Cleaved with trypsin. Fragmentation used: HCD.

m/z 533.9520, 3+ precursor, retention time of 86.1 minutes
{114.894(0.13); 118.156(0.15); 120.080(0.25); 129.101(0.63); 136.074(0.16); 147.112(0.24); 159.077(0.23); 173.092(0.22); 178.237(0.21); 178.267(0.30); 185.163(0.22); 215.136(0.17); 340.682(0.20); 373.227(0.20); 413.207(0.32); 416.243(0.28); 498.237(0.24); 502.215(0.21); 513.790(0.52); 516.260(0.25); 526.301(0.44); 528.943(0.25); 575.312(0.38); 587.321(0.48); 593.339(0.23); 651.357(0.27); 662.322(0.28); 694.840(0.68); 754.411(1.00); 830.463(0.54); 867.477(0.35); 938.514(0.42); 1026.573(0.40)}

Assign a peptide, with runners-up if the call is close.
TGM[Oxidation]LTAAAIEVLHEK (0.99)

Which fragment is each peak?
{"754.411": "y6", "129.101": "y1-H2O", "526.301": "y4", "938.514": "y8", "867.477": "y7", "413.207": "y3", "662.322": "b7", "147.112": "y1", "159.077": "b2"}

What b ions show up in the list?
b2 and b7.